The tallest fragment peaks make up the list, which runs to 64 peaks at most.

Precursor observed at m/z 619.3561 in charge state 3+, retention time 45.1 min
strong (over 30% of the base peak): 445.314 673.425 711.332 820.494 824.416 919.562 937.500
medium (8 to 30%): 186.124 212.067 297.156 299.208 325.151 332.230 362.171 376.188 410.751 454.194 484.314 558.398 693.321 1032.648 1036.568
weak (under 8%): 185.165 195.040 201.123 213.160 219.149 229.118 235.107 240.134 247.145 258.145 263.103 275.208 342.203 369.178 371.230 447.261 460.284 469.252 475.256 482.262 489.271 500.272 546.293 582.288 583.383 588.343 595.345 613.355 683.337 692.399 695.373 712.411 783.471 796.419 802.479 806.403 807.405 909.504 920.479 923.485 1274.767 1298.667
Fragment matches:
185.165 → int IV-CO
186.124 → int GK
195.040 → b2-NH3
201.123 → int DI-CO
212.067 → b2
213.160 → int IV
219.149 → int VF-CO
229.118 → int DI
235.107 → int FD-CO
240.134 → int EK-H2O
247.145 → int VF
258.145 → int EK
263.103 → int FD
275.208 → y2
297.156 → a3
299.208 → int LGK
325.151 → b3
332.230 → y3
342.203 → int DIL
362.171 → int VFD
371.230 → int LEK
376.188 → int FDI
410.751 → y7 2+
445.314 → y4
454.194 → b4
460.284 → y8 2+
469.252 → b8 2+
475.256 → int IVFD
484.314 → int KEII
489.271 → int FDIL
500.272 → int LEKE
558.398 → y5
582.288 → b5
613.355 → precursor-H2O 3+
673.425 → y6
683.337 → a6
693.321 → b6-H2O
711.332 → b6
796.419 → a7
802.479 → y7-H2O
806.403 → b7-H2O
820.494 → y7
824.416 → b7
909.504 → a8
919.562 → y8
920.479 → b8-NH3
937.500 → b8
1032.648 → y9
1036.568 → b9
1274.767 → y11
1298.667 → b11
Putative peptide: ND[Dehydrated]LEKEIIVFDILGKK [85%] or something else [15%]
Modified residues: dehydration on D2; Calculated monoisotopic mass: 1855.0455 Da; Precursor error: +0.5 ppm; Intensity explained: 94%; Backbone bonds with an ion: 13 of 15; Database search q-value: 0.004; Organism: Flavobacterium johnsoniae; Stretches of unproven order: N1-D2

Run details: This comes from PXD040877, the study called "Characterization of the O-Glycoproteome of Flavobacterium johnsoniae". Organism of origin: Flavobacterium johnsoniae UW101. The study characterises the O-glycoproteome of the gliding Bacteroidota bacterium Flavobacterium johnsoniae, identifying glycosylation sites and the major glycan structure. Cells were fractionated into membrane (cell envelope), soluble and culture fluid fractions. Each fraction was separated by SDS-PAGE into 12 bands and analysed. Experimental condition: strain: UW101; extract: SDS-PAGE gel bands, trypsin digest. Protein cleavage by trypsin. Mass spectrometer: Orbitrap Fusion Lumos.